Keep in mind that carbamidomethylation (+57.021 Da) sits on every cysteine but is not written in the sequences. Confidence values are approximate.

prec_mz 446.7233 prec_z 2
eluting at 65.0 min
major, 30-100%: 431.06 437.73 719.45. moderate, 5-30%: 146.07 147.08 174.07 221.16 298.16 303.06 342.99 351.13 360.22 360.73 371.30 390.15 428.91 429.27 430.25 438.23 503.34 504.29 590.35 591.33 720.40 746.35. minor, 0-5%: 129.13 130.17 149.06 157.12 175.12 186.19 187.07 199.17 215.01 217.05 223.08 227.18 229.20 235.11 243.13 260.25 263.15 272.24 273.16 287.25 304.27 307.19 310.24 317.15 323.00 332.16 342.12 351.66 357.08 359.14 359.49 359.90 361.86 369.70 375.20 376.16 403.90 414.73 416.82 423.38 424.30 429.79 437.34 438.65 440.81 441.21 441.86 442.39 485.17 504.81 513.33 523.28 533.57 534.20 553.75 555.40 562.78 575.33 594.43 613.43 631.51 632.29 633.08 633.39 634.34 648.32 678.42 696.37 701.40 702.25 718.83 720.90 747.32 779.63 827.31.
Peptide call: [Acetyl]-MESGSVLK
Certainty: almost certain
Theoretical neutral mass: 891.4372 Da; Error: -5.7 ppm; Organism: Prymnesium parvum
Peak assignments:
* 146.07 = a1
* 147.08 = y1
* 174.07 = b1
* 260.25 = y2
* 303.06 = b2
* 359.14 = y3
* 360.22 = y7++
* 390.15 = b3
* 437.73 = prec-H2O++
* 503.34 = y5
* 504.29 = y5 iso1
* 534.20 = b5
* 590.35 = y6
* 591.33 = y6 iso1
* 701.40 = y7-H2O
* 702.25 = y7-H2O iso1
* 719.45 = y7
* 720.40 = y7 iso1
* 746.35 = b7
* 747.32 = b7 iso1

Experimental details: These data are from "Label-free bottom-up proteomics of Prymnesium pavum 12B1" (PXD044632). The sample derives from Prymnesium parvum. Conditions of this sample: strain: 12B1; material: lyophilized cell pellet; extract: tryptic peptides (urea/SDS lysate). The protein sample was treated with trypsin for digestion. The fragmentation method was CID, and the measurements were made on Orbitrap Fusion. Fragment masses are of low resolution, good to about 0.5 m/z.